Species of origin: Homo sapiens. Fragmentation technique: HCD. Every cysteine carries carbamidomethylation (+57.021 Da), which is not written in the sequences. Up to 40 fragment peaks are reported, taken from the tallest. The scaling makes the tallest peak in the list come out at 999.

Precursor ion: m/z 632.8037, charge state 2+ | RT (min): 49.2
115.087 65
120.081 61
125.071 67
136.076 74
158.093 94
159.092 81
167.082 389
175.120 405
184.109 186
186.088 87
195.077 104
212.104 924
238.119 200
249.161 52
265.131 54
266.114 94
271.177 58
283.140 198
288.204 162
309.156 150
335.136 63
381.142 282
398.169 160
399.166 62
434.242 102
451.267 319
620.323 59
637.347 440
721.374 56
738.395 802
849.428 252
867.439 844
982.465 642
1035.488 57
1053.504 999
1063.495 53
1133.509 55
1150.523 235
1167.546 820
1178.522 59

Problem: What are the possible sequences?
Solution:
  PNADETWYLR, 99%

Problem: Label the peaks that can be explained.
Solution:
- imm Y, 136.076
- y1-NH3, 158.093
- imm W, 159.092
- y1, 175.120
- a2, 184.109
- internal NA, 186.088
- b2-NH3, 195.077
- b2, 212.104
- b3-H2O, 265.131
- b3-NH3, 266.114
- y2-NH3, 271.177
- b3, 283.140
- y2, 288.204
- b4-NH3, 381.142
- b4, 398.169
- y3-NH3, 434.242
- y3, 451.267
- y4-NH3, 620.323
- y4, 637.347
- y5-NH3, 721.374
- y5, 738.395
- y6-H2O, 849.428
- y6, 867.439
- y7, 982.465
- y8-H2O, 1035.488
- y8, 1053.504
- y9-NH3, 1150.523
- y9, 1167.546